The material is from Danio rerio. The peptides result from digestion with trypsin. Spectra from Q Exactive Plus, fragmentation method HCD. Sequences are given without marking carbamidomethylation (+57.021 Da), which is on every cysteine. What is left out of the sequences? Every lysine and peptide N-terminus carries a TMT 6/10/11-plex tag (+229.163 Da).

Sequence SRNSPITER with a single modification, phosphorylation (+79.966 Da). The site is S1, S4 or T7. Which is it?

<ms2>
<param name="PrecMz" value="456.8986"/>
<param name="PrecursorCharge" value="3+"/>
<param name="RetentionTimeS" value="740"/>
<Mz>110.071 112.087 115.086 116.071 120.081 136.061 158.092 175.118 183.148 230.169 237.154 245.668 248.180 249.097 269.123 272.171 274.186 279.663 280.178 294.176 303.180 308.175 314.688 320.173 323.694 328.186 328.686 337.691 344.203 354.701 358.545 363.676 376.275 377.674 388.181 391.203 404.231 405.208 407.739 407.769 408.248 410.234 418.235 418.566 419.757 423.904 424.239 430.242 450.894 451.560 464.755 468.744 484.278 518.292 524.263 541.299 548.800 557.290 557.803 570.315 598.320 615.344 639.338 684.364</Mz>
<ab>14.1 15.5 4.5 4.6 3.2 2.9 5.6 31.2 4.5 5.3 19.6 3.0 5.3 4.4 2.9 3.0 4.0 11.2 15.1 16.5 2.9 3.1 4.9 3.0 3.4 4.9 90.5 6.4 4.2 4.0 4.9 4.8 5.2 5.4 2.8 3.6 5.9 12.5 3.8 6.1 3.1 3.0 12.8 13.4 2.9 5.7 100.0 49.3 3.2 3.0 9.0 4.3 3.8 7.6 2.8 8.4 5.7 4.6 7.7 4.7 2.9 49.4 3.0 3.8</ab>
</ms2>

The evidence from b2 2+ at 237.154 and b3 2+ at 294.176 fits S4 and not S1. It is S4, and not T7, that fits y3 at 405.208, y4 at 518.292 and y5 at 615.344. The modification is located at S4, i.e. SRNS[+79.9663]PITER.

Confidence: 0.99
Peak labels: {"imm R-NH3": 112.087, "y1-NH3": 158.092, "y1": 175.118, "tag ion": 230.169, "b2 2+": 237.154, "b3 2+": 294.176, "y5 2+": 308.175, "b4-H3PO4 2+": 328.686, "b4 2+": 377.674, "y3-NH3": 388.181, "y3": 405.208, "precursor-H3PO4 3+": 424.239, "precursor-H2O 3+": 450.894, "b7-H3PO4 2+": 484.278, "y4": 518.292, "b7-H2O 2+": 524.263, "b8-H3PO4 2+": 548.800, "b3-NH3": 570.315, "y5-NH3": 598.320, "y5": 615.344, "y6-H3PO4": 684.364}